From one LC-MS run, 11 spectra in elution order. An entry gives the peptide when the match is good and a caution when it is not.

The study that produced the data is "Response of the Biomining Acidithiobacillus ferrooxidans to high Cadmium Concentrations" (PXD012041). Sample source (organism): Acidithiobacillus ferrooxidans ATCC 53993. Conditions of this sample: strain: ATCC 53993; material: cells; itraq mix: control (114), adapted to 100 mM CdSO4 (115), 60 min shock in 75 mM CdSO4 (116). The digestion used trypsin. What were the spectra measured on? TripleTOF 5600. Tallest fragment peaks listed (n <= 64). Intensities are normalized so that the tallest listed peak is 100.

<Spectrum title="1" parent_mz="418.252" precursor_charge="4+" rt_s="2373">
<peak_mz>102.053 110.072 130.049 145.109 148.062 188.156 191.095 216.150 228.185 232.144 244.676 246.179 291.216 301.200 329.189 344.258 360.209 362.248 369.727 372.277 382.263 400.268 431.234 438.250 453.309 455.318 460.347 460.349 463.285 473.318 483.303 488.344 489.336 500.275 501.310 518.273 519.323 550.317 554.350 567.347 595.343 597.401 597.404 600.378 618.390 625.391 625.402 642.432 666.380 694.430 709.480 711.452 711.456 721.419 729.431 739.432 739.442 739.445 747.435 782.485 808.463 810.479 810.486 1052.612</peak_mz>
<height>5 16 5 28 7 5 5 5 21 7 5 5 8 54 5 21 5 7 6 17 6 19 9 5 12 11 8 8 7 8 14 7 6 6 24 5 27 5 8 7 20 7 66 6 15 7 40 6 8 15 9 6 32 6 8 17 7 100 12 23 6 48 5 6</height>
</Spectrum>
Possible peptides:
1. [+144.1021]-AK[+144.1021]HNAIEVK[+144.1021]VE (confidence 0.99)
Monoisotopic mass: 1668.9888 Da
Intensity explained: 54%
Peak annotations: 148.06 y1; 519.32 y3; 618.39 y4; 747.44 y5; 216.15 b1; 488.34 b2; 244.68 b2^2; 625.40 b3; 739.45 b4; 810.48 b5; 1052.61 b7; 130.05 y1-H2O; 501.31 y3-H2O; 600.38 y4-H2O; 729.43 y5-H2O; 567.35 b8-H2O^2; 460.35 a2; 597.40 a3; 711.45 a4; 782.49 a5; 595.34 K[+144.1021]HNA internal; 102.05 imm E; 110.07 imm H; 145.11 intact tag

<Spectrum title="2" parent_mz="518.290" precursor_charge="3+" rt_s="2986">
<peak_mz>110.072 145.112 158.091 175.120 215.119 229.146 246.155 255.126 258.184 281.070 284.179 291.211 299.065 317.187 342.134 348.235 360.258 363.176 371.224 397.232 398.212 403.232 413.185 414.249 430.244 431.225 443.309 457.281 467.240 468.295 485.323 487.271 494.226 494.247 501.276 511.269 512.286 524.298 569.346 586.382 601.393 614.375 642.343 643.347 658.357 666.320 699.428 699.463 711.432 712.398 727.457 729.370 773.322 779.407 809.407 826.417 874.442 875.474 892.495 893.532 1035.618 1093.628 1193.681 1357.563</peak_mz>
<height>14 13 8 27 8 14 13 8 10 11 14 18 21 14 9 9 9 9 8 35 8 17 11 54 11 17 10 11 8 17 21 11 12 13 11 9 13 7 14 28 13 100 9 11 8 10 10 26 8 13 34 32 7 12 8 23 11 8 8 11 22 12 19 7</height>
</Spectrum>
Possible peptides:
1. [+144.1021]-RIAELPSNNPAAR (confidence 0.99)
Monoisotopic mass: 1551.8603 Da
Intensity explained: 42%
Peak annotations: 175.12 y1; 246.16 y2; 317.19 y3; 414.25 y4; 642.34 y6; 729.37 y7; 826.42 y8; 485.32 b3; 614.38 b4; 727.46 b5; 158.09 y1-NH3; 511.27 y5-NH3; 893.53 b7-H2O; 586.38 a4; 699.46 a5; 512.29 parent-H2O^3

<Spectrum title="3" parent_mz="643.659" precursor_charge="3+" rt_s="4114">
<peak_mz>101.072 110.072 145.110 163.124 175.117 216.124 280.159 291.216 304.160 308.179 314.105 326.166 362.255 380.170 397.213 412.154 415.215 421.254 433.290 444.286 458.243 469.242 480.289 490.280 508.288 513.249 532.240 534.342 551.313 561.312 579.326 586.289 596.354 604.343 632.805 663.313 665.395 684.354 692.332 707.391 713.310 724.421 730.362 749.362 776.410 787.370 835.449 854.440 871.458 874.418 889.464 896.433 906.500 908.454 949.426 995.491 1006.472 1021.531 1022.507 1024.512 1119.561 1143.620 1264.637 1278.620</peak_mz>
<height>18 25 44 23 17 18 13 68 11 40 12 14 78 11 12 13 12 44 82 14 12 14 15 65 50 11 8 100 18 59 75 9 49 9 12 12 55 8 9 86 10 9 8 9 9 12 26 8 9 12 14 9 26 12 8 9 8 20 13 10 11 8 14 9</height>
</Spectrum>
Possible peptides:
1. [+144.1021]-YLSAQQADNEMTAAK[+144.1021] (confidence 0.99)
Monoisotopic mass: 1927.9553 Da
Intensity explained: 61%
Peak annotations: 291.22 y1; 362.26 y2; 433.29 y3; 534.34 y4; 908.45 y7; 308.18 b1; 421.25 b2; 508.29 b3; 579.33 b4; 707.39 b5; 835.45 b6; 906.50 b7; 1021.53 b8; 776.41 y6-H2O; 1006.47 y8-NH3; 490.28 b3-H2O; 561.31 b4-H2O; 889.46 b7-NH3; 480.29 a3; 101.07 imm Q; 145.11 intact tag

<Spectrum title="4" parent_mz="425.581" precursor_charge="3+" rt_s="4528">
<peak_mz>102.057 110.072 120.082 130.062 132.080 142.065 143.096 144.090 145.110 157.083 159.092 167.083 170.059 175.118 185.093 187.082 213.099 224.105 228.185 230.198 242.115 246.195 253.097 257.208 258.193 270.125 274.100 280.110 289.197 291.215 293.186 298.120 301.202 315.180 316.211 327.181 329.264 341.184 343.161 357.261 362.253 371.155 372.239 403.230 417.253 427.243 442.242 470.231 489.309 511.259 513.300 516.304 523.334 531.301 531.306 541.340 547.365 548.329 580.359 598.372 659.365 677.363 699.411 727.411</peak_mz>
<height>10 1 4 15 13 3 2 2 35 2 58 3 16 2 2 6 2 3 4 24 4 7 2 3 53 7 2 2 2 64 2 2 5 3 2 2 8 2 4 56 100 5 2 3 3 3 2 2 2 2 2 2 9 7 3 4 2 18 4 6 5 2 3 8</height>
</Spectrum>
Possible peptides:
1. [+144.1021]-LVPSGEWAK[+144.1021] (confidence 0.99)
Monoisotopic mass: 1273.7274 Da
Intensity explained: 77%
Peak annotations: 291.22 y1; 362.25 y2; 548.33 y3; 677.36 y4; 258.19 b1; 357.26 b2; 541.34 b4; 598.37 b5; 727.41 b6; 531.31 y3-NH3; 659.37 y4-H2O; 523.33 b4-H2O; 580.36 b5-H2O; 230.20 a1; 329.26 a2; 699.41 a6; 167.08 PS-H2O internal; 185.09 PS internal; 224.11 PSG-H2O internal; 242.12 PSG internal; 341.18 VPSG internal; 371.16 PSGE internal; 102.06 imm E; 159.09 imm W; 145.11 intact tag

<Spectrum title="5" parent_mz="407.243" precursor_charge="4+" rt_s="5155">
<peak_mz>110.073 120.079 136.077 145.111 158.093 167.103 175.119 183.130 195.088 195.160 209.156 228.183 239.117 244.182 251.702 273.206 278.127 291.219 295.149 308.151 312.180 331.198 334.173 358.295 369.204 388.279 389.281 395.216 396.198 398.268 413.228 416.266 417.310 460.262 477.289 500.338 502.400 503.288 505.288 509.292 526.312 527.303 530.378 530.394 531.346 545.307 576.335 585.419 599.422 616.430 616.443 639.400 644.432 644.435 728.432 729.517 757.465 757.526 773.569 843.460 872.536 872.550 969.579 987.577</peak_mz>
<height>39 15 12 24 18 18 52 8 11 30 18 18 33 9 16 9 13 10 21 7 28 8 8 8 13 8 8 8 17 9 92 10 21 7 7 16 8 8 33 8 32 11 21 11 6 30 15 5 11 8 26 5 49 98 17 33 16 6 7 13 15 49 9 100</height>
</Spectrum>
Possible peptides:
1. [+144.1021]-K[+144.1021]INIDDLITHR (confidence 0.99)
Monoisotopic mass: 1624.9504 Da
Intensity explained: 52%
Peak annotations: 175.12 y1; 312.18 y2; 413.23 y3; 526.31 y4; 639.40 y5; 417.31 b1; 209.16 b1^2; 530.39 b2; 644.43 b3; 757.53 b4; 872.55 b5; 987.58 b6; 158.09 y1-NH3; 295.15 y2-NH3; 395.22 y3-H2O; 396.20 y3-NH3; 509.29 y4-NH3; 369.20 y6-NH3^2; 502.40 a2; 616.44 a3; 239.12 TH internal; 110.07 imm H; 145.11 intact tag

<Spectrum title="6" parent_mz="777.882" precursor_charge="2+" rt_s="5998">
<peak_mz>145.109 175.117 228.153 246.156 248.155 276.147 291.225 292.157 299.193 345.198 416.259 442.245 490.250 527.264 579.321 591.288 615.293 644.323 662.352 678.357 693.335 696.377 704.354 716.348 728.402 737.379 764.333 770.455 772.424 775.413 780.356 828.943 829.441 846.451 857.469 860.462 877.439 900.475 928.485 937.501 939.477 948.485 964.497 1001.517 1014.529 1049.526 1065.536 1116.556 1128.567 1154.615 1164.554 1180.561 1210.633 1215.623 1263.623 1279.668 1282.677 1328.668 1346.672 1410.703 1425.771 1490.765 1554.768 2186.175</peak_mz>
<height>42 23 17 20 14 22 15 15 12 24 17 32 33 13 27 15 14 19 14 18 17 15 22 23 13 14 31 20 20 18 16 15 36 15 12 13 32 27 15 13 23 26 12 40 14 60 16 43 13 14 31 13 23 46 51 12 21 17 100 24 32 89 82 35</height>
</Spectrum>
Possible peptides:
1. [+144.1021]-MVDTALAMM[+15.9949]GQAR (confidence 0.55)
2. [+144.1021]-MVDTALAM[+15.9949]MGQAR (confidence 0.30)
Peak annotations (first sequence): 175.12 y1; 246.16 y2; 780.36 y7; 1065.54 y10; 1180.56 y11; 276.15 b1; 490.25 b3; 591.29 b4; 775.41 b6; 846.45 b7; 716.35 y7-CH4SO; 900.48 y9-CH4SO; 1001.52 y10-CH4SO; 644.32 b5-H2O; 248.16 a1; 145.11 intact tag

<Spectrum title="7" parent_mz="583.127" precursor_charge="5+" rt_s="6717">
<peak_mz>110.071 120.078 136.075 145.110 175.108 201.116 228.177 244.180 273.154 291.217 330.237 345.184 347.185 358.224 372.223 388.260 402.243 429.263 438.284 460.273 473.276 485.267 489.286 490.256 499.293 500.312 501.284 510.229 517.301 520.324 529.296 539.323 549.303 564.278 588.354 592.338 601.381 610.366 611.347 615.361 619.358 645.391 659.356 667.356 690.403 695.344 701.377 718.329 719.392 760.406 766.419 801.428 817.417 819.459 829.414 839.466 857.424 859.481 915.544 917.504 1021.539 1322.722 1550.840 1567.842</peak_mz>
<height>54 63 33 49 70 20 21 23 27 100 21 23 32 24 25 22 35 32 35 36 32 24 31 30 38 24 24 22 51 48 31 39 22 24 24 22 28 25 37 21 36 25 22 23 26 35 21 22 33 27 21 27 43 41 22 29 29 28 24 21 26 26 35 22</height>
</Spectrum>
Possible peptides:
1. [+144.1021]-AMIALK[+144.1021]EYNLDHSNTQALATFK[+144.1021] (confidence 0.90)
Monoisotopic mass: 2910.5639 Da
Intensity explained: 26%
Peak annotations: 291.22 y1; 438.28 y2; 539.32 y3; 610.37 y4; 347.19 b2; 460.27 b3; 1322.72 b9; 1550.84 b11; 110.07 imm H; 120.08 imm F; 136.08 imm Y; 145.11 intact tag

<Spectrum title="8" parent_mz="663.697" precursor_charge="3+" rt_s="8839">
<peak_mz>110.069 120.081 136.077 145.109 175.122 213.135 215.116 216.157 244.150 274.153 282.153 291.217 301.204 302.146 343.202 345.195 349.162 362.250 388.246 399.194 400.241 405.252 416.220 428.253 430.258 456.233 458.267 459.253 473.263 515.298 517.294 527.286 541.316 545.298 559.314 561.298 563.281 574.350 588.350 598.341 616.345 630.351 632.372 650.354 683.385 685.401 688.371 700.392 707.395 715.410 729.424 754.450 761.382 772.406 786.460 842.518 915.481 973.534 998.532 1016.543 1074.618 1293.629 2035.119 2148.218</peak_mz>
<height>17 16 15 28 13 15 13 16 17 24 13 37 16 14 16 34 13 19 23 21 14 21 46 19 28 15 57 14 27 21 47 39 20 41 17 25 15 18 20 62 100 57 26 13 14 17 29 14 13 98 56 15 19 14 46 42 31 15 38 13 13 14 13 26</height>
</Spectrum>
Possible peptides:
1. [+144.1021]-EALSAVAETMIVLTPSGR (confidence 0.99)
Monoisotopic mass: 1988.0734 Da
Intensity explained: 55%
Peak annotations: 175.12 y1; 416.22 y4; 630.35 y6; 729.42 y7; 842.52 y8; 973.53 y9; 1074.62 y10; 274.15 b1; 345.20 b2; 458.27 b3; 545.30 b4; 616.35 b5; 715.41 b6; 786.46 b7; 915.48 b8; 1016.54 b9; 215.12 y2-NH3; 302.15 y3-NH3; 399.19 y4-NH3; 527.29 b4-H2O; 598.34 b5-H2O; 998.53 b9-H2O; 588.35 a5; 145.11 intact tag

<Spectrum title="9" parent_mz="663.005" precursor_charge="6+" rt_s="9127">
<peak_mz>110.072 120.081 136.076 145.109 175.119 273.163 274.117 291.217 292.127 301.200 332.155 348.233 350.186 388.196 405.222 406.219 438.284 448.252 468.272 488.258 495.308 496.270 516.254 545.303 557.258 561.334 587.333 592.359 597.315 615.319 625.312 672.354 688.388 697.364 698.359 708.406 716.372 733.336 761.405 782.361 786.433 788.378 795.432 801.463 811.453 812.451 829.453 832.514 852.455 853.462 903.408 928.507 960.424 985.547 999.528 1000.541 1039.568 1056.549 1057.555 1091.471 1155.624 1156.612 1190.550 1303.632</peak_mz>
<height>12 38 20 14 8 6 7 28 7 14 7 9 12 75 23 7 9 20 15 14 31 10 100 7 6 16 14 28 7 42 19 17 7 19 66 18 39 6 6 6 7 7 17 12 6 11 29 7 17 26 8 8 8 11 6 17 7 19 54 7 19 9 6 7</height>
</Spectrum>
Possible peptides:
1. [+144.1021]-FGFEYNGMVLHEYYFAQLK[+144.1021]PGSSIDQAPGFK[+144.1021] (confidence 0.90)
Monoisotopic mass: 3971.9922 Da
Intensity explained: 22%
Peak annotations: 291.22 y1; 438.28 y2; 495.31 y3; 592.36 y4; 597.32 y10^2; 496.27 b3; 625.31 b4; 788.38 b5; 468.27 a3; 557.26 PGSSID internal; 110.07 imm H; 120.08 imm F; 136.08 imm Y; 145.11 intact tag

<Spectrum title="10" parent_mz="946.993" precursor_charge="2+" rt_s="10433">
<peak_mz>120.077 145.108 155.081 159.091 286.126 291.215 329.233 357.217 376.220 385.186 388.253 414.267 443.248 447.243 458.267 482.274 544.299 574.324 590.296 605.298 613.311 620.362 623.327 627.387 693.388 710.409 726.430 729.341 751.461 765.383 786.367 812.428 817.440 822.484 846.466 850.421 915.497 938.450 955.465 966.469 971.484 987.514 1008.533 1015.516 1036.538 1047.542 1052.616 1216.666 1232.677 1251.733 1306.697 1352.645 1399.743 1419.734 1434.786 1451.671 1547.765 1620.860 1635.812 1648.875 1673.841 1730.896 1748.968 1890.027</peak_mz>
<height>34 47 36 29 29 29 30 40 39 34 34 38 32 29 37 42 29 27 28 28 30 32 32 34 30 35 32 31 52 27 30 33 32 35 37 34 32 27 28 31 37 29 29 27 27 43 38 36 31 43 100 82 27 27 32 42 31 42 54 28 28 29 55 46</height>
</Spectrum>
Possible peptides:
1. [+144.1021]-QWQPVLSAFWSPFR (confidence 0.60)
2. [+144.1021]-LEAAC[+45.9877]ERALRFGNPR (confidence 0.10)
Peak annotations (first sequence): 1306.70 y11; 1620.86 y13; 159.09 imm W; 145.11 intact tag

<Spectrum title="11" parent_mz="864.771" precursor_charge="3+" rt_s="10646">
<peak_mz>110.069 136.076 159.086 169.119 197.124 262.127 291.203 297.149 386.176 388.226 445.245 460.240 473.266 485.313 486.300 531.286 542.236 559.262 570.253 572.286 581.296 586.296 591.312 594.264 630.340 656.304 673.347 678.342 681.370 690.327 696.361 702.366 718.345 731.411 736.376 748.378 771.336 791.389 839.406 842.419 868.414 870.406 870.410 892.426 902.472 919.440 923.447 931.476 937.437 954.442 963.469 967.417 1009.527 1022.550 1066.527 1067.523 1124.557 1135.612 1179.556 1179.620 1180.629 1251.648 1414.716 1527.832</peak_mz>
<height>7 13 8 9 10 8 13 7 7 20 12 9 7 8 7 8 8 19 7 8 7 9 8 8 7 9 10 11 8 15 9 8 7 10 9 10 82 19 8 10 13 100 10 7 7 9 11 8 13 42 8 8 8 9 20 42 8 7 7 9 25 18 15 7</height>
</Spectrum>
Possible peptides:
1. [+144.1021]-QNGGGPDVPVIYALLYTNNTWR (confidence 0.90)
Monoisotopic mass: 2591.3254 Da
Intensity explained: 27%
Peak annotations: 690.33 y5; 791.39 y6; 954.44 y7; 1067.52 y8; 1180.63 y9; 1251.65 y10; 1414.72 y11; 559.26 y4-NH3; 1009.53 y17-NH3^2; 1066.53 y19-NH3^2; 136.08 imm Y